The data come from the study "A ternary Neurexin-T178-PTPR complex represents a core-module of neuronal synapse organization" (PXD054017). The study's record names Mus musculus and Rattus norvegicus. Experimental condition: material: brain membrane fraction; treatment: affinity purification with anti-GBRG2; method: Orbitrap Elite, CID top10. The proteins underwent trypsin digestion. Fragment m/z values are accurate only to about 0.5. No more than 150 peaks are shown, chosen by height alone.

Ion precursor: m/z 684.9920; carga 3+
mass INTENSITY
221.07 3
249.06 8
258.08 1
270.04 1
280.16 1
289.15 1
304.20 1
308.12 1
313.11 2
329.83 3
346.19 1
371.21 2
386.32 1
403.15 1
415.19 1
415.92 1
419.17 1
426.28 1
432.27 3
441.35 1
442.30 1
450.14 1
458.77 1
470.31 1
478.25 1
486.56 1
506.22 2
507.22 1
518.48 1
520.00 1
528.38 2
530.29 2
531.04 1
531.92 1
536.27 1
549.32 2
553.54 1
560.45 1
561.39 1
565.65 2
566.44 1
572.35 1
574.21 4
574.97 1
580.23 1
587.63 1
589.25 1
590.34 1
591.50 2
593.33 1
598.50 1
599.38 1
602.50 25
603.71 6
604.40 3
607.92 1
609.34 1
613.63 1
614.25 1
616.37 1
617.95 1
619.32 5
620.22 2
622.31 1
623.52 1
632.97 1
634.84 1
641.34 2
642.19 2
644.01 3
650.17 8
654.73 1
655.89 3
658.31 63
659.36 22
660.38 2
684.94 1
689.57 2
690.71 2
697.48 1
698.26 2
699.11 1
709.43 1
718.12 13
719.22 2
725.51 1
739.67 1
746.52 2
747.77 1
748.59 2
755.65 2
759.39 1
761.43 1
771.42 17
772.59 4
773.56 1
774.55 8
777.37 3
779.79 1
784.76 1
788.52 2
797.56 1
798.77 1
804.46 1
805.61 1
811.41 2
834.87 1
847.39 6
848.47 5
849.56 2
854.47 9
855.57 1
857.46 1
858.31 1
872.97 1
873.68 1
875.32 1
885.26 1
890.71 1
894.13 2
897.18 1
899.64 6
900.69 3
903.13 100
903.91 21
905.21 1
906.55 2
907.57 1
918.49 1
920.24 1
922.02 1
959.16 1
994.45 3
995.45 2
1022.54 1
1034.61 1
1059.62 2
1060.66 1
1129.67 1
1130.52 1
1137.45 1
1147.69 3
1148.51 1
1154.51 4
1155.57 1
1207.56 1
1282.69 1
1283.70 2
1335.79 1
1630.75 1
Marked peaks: 221.07 a2, 249.06 b2, 329.83 y5²⁺, 432.27 y3, 530.29 y8²⁺, 602.50 y14³⁺, 619.32 b5, 620.22 b5 13C, 658.31 y5, 659.36 y5 13C, 698.26 b11²⁺, 718.12 y11²⁺, 771.42 y6, 772.59 y6 13C, 774.55 y12²⁺, 811.41 b13²⁺, 847.39 b7, 854.47 y13²⁺, 899.64 y7, 900.69 y7 13C, 903.13 y14²⁺, 994.45 b8, 995.45 b8 13C, 1154.51 b9, 1155.57 b9 13C
Candidate sequences: {"(-17.03)-QHPC(+57.02)LVEFC(+57.02)KLPEQER": "99%"}
Modified residues: cyclisation to pyroglutamate on the N-terminus, carbamidomethylation on C4 and carbamidomethylation on C9
Molecular formula: C89H137N25O27S2
Calculated monoisotopic mass: 2051.9557 Da
Precursor mass error: -0.8 ppm
Matched intensity: 63%
Backbone bonds with an ion: 10 of 15
Measured neutral mass: 2051.954 Da
Order taken from the database: Q1-H2, V6-E7, P12-E13, Q14-R16